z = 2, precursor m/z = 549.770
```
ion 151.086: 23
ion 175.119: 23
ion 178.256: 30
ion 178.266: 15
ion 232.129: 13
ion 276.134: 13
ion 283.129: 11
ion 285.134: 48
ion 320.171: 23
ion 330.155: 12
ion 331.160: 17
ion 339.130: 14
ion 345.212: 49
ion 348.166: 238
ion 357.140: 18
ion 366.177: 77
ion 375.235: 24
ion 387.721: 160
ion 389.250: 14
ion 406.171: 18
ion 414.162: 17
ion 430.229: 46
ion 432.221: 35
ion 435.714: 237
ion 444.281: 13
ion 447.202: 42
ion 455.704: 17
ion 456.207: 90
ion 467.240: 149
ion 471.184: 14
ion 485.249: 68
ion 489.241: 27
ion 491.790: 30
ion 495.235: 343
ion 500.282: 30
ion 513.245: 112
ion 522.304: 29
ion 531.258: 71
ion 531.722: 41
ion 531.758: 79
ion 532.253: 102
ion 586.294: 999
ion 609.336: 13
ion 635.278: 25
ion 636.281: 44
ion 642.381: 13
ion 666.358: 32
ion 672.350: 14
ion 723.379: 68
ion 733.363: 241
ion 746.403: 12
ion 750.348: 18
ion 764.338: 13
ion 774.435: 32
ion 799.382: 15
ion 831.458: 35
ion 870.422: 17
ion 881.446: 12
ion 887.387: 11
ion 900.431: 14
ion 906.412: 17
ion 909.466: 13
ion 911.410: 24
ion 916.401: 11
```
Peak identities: 175.119 y1, 432.221 y4, 489.241 y5, 586.294 y6, 733.363 y7, 870.422 y8, 435.714 y8^2+, 485.249 y9^2+, 366.177 b3, 513.245 b4, 285.134 y6-NH3^2+, 348.166 b3-H2O, 495.235 b4-H2O, 906.412 b9-H2O
Possible identities:
* EVHFPGGAER | 99%
PTMs: none | Chemical formula: C48H71N15O15 | Theoretical neutral mass: 1097.5254 Da | Explained intensity: 60% | Bond coverage: 7 of 9 | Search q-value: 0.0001 | From protein: Retrotransposon Gag-like protein 5 (RTL5, Q5HYW3) | Protein positions: 178-187 | Organism: Homo sapiens | Precursor neutral mass: 1097.525 Da

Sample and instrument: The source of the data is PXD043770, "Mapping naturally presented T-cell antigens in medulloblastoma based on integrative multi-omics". The sample comes from Homo sapiens. Sample details: material: brain tumor tissue; clinical group: medulloblastoma; extract: HLA class I immunoprecipitation (W6/32). Enzyme field: none; sample not digested. MS2 spectra: CID, acquired on Orbitrap Fusion Lumos.